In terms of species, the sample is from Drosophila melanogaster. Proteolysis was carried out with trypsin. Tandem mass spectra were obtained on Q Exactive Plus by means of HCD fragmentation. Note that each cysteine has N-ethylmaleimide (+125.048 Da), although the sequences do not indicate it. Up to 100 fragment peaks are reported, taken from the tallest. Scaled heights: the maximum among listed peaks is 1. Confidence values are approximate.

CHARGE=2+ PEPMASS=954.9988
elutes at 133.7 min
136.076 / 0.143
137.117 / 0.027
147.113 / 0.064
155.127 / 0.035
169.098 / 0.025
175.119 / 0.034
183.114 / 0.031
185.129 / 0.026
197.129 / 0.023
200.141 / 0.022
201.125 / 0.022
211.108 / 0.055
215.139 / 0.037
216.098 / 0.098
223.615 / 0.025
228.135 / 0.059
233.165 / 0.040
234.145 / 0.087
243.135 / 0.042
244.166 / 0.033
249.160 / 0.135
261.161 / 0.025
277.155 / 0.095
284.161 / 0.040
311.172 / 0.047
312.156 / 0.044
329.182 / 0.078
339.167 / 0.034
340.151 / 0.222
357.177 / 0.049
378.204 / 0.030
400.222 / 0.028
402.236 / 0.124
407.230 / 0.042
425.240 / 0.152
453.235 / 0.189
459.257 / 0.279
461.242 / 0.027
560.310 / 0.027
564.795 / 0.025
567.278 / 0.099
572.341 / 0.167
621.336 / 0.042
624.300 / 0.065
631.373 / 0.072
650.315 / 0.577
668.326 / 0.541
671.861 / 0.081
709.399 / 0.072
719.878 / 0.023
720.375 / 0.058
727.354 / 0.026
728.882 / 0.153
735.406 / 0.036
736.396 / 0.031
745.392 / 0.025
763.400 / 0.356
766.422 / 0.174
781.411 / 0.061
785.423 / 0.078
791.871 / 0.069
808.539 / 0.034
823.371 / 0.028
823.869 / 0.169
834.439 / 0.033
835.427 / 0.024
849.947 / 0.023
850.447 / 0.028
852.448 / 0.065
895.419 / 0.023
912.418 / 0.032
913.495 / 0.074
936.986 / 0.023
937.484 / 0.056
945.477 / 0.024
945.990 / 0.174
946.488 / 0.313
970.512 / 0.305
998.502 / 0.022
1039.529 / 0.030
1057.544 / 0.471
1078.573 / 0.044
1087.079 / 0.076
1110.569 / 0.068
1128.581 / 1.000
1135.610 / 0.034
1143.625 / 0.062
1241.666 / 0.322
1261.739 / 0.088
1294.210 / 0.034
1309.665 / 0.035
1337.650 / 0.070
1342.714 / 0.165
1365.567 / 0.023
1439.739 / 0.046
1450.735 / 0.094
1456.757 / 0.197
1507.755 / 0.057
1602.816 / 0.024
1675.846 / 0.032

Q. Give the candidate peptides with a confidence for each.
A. [Gln->pyro-Glu]-QVEINTIASGFGHLGPASK, 0.99

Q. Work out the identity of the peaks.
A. 147.113 y1 | 169.098 internal-PA | 183.114 a2 | 185.129 internal-IA | 197.129 internal-TI-18 | 200.141 internal-IN-28 | 211.108 b2 | 215.139 internal-TI | 216.098 internal-NT | 228.135 internal-IN | 234.145 y2 | 243.135 internal-EI | 311.172 internal-INT-18 | 312.156 a3 | 329.182 internal-INT | 339.167 internal-EIN-18 | 340.151 b3 | 357.177 internal-EIN | 400.222 internal-NTIA | 402.236 y4 | 425.240 a4 | 453.235 b4 | 459.257 y5 | 564.795 y12(2+) | 567.278 b5 | 572.341 y6 | 621.336 y13(2+) | 650.315 b6-18 | 668.326 b6 | 671.861 y14(2+) | 709.399 y7 | 719.878 y15-18(2+) | 720.375 y15-17(2+) | 728.882 y15(2+) | 763.400 b7-18 | 766.422 y8 | 781.411 b7 | 785.423 y16(2+) | 834.439 b8-18 | 835.427 b8-17 | 849.947 y17(2+) | 850.447 y17(2+) iso1 | 852.448 b8 | 913.495 y9 | 945.990 parent-18(2+) | 946.488 parent-17(2+) | 970.512 y10 | 1039.529 y11-18 | 1057.544 y11 | 1110.569 y12-18 | 1128.581 y12 | 1241.666 y13 | 1337.650 b13 | 1342.714 y14 | 1439.739 y15-17 | 1450.735 b14 | 1456.757 y15 | 1507.755 b15 | 1675.846 b17

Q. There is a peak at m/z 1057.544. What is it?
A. That peak, m/z 1057.544, is y11: the last 11 residues (SGFGHLGPASK), charge 1+.

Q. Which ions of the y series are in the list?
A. y1, y2, y4, y5, y6, y7, y8, y9, y10, y11, y12, y13, y14, y15, y16 and y17.